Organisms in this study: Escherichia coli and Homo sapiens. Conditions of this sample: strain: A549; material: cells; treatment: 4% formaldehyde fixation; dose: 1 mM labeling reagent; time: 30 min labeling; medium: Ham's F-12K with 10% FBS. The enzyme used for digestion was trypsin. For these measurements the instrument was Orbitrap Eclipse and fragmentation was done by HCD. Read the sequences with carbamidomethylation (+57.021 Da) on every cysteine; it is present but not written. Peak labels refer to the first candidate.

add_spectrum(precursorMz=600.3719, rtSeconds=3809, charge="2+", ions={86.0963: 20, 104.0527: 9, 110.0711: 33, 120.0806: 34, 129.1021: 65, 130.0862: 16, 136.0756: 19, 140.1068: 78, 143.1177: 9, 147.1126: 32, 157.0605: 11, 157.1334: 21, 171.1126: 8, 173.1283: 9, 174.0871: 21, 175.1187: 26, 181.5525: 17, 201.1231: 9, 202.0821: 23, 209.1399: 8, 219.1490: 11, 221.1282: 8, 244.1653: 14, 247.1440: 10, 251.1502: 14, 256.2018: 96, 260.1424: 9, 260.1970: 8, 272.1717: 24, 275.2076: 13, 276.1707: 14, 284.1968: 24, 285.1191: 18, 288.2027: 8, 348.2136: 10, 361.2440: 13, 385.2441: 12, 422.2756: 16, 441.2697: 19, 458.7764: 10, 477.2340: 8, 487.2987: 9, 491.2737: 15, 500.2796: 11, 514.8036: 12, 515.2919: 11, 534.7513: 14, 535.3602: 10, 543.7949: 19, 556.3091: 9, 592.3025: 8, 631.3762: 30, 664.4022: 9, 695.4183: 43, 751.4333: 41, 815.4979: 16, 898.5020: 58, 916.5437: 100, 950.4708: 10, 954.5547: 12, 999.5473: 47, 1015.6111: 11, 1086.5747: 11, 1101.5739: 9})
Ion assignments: 86.0963 immonium L/I, 129.1021 y1-H2O, 130.0862 y1-NH3, 147.1126 y1, 157.1334 a1, 256.2018 a2, 260.1970 y2, 284.1968 b2, 361.2440 y3, 385.2441 b3, 458.7764 y8²⁺, 631.3762 y6, 815.4979 y7, 916.5437 y8, 1015.6111 y9
Best candidate: K[Propionyl]VTK[Propionyl]GNVTIK [90%]
Formula: C54H98N14O16; Mass error: +0.6 ppm; Explained intensity: 35%; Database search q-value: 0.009; Taxon: Homo sapiens; Observed mass: 1198.729 Da